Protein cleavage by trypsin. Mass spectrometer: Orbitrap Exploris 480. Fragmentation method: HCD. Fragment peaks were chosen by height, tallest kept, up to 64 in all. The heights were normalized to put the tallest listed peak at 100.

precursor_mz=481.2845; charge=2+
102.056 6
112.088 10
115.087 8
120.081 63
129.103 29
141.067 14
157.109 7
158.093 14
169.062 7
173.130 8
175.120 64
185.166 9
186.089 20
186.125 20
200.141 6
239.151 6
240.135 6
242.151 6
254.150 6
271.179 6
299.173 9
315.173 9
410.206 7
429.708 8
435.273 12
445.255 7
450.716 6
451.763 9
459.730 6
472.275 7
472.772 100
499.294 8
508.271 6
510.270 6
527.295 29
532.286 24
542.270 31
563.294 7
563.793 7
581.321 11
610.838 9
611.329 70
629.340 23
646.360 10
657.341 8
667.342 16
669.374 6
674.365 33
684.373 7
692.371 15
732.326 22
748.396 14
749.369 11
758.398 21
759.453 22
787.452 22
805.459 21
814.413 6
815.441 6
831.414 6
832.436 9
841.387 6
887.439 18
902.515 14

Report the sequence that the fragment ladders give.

The neutral mass is 960.554 Da for the 2+ precursor at m/z 481.2845.

y ladder, read from the C-terminal end, beginning with water plus a proton (19.018):
y1 175.120: +156.102 = R
y3 435.273: +260.153 = a gap consistent with F + L/I
y5 692.371: +257.098 = a gap consistent with A + W, or E + Q
y6 805.459: +113.088 = L/I
Beyond the last y ion, up to the whole peptide (MH+): 156.10 = R

Here is the b series, read from the N-terminus and starting from a proton (1.007):
b? 527.295: +526.288 = a gap, not read here
b? 674.365: +147.070 = F
b? 787.452: +113.087 = L/I
Beyond the last b ion, up to the whole peptide (MH+, less water): 156.10 = R

So far the sequence reads RL{257.098}FLR, with masses in place of the unread parts. L = Leu or Ile.

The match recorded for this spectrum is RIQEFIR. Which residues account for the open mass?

The gap of 257.098 is QE, calculated 257.101.
Peptide mass: 960.550 Da (calculated).

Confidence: firm
Fragment annotation: 472.772 p-NH3++; 175.120 y1; 120.081 imm F; 674.365 b5; 527.295 b4; 787.452 b6; 759.453 a6; 805.459 y6; 692.371 y5; 158.093 y1-NH3; 435.273 y3; 112.088 imm R-NH3; 657.341 b5-NH3; 472.275 p-H2O++; 157.109 y1-H2O; 271.179 y2-NH3; 102.056 imm E; 510.270 b4-NH3